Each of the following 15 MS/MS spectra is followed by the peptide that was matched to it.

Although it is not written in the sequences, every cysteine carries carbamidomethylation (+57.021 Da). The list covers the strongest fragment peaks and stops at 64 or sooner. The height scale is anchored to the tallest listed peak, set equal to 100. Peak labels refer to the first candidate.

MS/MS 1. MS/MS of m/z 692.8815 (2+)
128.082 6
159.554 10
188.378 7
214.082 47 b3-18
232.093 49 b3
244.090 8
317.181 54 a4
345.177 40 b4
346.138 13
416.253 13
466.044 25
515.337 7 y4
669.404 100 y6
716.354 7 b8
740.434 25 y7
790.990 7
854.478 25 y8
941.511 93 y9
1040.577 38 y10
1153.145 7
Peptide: SSGLVSNAPGVQIR (99%)
Error: +1.0 ppm | Matched intensity: 83% | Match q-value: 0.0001

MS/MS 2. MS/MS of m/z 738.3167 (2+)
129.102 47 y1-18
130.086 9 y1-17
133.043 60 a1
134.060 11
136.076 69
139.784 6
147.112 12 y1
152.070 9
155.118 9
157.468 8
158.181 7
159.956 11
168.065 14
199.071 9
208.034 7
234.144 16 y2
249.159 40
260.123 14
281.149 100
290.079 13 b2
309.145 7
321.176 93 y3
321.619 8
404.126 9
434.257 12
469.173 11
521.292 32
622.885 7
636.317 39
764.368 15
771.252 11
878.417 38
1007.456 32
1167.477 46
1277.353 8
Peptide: CETCGKGFSQSSK (90%)
Error: +0.5 ppm | Matched intensity: 30% | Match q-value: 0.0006

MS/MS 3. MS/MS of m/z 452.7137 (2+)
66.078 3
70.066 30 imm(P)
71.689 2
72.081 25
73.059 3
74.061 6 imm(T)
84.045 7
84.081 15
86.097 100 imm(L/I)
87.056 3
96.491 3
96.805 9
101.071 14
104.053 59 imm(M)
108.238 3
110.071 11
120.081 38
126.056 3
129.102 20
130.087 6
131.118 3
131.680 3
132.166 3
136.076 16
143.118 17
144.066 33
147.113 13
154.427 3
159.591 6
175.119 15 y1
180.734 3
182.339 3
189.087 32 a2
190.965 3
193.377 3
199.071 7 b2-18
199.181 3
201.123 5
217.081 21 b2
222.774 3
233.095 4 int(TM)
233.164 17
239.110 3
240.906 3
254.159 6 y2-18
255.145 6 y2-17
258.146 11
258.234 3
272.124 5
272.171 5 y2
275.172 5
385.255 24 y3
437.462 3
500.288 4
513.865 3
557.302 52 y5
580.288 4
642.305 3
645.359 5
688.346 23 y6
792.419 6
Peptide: DTMGDLPR (99%)
Error: +0.9 ppm | Matched intensity: 52% | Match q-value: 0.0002

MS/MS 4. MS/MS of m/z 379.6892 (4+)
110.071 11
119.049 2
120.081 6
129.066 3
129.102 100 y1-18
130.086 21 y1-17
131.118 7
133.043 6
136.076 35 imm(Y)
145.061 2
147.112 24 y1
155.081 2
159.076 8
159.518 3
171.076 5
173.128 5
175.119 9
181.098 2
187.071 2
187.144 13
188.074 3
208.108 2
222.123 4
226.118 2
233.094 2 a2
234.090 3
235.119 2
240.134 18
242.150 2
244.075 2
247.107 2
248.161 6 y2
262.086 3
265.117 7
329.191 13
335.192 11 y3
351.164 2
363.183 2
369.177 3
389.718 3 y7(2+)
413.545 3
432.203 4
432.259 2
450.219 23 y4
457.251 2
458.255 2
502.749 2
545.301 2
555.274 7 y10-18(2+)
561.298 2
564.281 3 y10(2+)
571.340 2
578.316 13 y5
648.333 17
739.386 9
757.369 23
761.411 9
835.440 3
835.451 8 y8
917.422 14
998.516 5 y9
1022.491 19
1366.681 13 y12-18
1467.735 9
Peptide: MEKEYGSLKDSTK (99%)
Error: -0.6 ppm | Matched intensity: 49% | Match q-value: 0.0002

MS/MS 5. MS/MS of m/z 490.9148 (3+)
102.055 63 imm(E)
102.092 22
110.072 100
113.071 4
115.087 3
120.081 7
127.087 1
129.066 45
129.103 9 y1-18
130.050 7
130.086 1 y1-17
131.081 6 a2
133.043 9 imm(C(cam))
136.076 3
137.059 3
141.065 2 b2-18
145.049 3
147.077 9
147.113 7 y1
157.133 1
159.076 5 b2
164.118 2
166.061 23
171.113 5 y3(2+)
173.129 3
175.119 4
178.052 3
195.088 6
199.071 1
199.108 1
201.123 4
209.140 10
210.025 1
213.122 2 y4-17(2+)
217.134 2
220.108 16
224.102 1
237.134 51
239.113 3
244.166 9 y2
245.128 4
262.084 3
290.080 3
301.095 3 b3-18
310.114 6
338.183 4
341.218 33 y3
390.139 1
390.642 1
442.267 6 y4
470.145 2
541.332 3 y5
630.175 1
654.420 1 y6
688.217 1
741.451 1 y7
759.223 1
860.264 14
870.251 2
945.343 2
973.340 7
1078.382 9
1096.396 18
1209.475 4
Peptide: GTCEQGPSIVTPPK (90%)
Error: +2.8 ppm | Matched intensity: 28% | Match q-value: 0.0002

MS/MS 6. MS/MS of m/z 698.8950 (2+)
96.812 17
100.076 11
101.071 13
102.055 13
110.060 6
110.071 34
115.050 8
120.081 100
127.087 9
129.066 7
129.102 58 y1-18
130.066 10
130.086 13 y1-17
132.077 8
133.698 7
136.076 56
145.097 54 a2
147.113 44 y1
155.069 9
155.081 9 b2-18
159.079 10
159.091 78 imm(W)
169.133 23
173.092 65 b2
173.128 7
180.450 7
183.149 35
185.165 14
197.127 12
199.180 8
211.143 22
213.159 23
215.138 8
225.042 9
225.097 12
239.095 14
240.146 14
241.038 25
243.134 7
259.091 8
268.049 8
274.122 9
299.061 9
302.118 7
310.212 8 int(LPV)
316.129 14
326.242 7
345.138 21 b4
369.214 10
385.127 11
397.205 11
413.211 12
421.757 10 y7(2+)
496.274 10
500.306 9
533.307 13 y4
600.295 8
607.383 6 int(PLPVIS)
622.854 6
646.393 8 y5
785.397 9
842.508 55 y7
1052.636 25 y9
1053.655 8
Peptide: ATGDPLPVISWLK (99%)
Error: -0.5 ppm | Matched intensity: 39% | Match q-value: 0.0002

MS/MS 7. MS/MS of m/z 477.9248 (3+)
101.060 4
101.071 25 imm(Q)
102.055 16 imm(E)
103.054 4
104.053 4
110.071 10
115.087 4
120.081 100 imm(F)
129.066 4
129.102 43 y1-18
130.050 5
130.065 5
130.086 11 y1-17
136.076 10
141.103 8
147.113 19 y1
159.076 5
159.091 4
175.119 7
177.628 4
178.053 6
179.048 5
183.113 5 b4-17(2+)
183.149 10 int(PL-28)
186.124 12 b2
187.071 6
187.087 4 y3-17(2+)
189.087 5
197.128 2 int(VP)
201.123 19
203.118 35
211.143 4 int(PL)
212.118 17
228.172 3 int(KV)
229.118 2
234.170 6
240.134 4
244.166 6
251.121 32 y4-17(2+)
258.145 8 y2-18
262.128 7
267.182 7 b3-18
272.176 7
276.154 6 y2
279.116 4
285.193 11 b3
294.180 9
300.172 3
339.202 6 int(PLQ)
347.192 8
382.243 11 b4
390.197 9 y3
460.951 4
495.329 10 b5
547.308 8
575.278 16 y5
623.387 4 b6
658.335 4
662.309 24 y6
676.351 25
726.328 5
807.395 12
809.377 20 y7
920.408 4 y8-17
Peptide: GKVPLQFSGQNEK (99%)
Error: +0.6 ppm | Matched intensity: 59% | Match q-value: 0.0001

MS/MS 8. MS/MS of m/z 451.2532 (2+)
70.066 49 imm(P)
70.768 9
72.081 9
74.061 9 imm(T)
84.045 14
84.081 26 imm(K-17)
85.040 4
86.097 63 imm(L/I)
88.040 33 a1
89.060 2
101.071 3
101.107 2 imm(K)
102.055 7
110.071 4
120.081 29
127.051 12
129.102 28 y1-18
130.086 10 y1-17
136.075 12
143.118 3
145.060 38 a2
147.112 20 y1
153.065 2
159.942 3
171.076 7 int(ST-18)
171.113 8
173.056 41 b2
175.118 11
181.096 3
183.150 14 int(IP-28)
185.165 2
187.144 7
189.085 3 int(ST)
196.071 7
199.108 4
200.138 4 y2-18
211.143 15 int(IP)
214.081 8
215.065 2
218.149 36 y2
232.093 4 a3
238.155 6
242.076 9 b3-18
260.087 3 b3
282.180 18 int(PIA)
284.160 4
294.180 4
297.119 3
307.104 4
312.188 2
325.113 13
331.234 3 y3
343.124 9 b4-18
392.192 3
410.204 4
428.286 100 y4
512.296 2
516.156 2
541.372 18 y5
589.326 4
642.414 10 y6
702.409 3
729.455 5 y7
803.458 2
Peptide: DGSTIPIAK (99%)
Error: +0.2 ppm | Matched intensity: 73% | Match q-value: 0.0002

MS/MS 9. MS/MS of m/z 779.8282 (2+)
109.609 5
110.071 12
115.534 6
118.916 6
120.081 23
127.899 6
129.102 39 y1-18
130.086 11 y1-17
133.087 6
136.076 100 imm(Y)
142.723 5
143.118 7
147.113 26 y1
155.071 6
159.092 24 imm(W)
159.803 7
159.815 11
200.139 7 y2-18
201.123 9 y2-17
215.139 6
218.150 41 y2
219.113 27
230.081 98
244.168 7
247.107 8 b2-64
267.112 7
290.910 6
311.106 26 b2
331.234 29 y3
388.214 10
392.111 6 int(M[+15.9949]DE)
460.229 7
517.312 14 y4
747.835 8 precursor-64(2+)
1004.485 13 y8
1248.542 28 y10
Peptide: YM[+15.9949]DEDGEWWIAK (99%)
Error: -1.8 ppm | Matched intensity: 59% | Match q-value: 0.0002

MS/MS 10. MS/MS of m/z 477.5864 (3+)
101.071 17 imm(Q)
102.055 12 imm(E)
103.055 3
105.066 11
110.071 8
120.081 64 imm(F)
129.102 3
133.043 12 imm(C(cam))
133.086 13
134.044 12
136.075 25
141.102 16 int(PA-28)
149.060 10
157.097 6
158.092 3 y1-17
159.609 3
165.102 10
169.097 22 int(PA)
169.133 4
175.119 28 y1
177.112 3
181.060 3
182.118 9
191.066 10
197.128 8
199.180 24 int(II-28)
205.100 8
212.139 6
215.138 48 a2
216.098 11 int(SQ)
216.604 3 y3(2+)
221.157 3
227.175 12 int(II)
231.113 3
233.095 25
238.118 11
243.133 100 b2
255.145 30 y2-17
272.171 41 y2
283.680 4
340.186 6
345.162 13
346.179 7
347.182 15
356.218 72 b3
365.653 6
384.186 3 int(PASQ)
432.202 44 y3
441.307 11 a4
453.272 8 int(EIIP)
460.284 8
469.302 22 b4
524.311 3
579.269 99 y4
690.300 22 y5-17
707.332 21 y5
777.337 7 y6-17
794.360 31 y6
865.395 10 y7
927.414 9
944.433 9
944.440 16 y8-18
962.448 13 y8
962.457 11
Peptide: LEIIPASQFCPR (99%)
Error: -1.0 ppm | Matched intensity: 74% | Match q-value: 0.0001

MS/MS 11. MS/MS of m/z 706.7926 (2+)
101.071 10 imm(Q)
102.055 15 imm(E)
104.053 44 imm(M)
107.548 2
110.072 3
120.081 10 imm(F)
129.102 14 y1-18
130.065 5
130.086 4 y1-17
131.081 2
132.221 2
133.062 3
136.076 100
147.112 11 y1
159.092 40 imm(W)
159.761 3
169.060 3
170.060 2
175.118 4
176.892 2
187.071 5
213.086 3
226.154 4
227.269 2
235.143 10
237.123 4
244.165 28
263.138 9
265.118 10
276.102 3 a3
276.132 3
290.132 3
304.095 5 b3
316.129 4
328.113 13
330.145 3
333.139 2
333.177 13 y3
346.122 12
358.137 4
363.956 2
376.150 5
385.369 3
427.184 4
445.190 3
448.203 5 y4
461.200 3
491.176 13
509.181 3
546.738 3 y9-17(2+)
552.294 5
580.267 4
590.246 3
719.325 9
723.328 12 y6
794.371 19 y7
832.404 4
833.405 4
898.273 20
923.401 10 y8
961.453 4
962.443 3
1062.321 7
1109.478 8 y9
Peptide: DGMWEAFQDGEK (99%)
Error: -0.6 ppm | Matched intensity: 39% | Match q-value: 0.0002

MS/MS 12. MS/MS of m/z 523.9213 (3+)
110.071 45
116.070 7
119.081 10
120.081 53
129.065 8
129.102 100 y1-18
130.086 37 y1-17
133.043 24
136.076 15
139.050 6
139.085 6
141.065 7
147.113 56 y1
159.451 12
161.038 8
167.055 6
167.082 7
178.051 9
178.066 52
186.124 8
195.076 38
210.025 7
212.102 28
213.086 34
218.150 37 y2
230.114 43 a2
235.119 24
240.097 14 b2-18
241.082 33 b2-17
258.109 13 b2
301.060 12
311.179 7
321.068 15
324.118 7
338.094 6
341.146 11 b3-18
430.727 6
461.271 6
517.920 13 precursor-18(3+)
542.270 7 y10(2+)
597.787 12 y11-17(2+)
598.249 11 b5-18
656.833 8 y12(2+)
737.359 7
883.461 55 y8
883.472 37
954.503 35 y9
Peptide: QETQEAPGPREEAK (90%)
Error: -0.6 ppm | Matched intensity: 48% | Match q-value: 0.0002

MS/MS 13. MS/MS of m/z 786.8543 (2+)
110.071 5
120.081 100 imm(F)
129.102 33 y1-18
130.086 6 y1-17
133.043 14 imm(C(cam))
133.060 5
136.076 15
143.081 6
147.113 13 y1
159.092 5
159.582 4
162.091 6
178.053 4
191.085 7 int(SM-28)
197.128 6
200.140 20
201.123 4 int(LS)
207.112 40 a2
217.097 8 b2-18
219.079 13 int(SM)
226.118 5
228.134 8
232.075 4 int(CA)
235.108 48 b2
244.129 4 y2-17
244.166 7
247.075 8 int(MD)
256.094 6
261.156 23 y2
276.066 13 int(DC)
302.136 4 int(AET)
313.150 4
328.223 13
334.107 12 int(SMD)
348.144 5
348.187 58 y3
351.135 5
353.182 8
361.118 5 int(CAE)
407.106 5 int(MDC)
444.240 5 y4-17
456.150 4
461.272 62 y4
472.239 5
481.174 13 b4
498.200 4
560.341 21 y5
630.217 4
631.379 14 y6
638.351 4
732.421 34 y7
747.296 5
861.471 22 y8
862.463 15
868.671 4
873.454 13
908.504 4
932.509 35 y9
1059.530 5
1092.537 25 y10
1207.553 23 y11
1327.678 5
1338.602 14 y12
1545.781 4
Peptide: FSMDCAETAVLSNK (99%)
Error: -1.2 ppm | Matched intensity: 76% | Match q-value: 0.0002

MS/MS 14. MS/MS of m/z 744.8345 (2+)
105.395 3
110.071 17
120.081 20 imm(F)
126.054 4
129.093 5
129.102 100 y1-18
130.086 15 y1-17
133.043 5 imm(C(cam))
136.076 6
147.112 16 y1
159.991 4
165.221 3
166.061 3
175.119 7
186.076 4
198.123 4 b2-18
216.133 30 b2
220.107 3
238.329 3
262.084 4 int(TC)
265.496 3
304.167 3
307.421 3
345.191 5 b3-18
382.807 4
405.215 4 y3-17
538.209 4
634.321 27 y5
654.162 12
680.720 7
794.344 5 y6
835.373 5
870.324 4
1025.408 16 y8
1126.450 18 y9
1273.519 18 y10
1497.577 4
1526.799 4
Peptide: SKFTCACPDQFK (99%)
Error: +0.5 ppm | Matched intensity: 71% | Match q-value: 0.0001

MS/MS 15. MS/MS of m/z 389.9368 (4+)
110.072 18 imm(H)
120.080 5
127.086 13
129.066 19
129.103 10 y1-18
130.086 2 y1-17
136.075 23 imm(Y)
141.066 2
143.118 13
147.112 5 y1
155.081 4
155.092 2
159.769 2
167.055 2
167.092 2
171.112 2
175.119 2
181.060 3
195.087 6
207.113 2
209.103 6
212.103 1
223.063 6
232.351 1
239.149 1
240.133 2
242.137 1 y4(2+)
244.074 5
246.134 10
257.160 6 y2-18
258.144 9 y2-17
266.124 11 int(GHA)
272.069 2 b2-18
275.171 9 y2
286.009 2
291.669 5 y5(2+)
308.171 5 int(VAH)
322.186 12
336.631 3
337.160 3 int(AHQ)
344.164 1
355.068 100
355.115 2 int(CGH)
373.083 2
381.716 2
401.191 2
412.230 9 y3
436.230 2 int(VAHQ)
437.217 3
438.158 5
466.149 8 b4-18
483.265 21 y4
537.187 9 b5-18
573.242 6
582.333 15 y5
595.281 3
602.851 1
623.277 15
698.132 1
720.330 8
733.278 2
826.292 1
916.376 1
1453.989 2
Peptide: ECGHAYSGIVAHQK (90%)
Error: -1.3 ppm | Matched intensity: 38% | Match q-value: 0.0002

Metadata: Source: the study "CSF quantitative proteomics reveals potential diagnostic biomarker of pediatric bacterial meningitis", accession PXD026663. Origin (species): Homo sapiens. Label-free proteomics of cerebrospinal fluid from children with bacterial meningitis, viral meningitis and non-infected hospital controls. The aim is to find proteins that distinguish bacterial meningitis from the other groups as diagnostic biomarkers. enzyme=trypsin. MS used: Q Exactive. These are deconvoluted peaks, so an ion of higher charge, the precursor included, can appear at its 1+ m/z.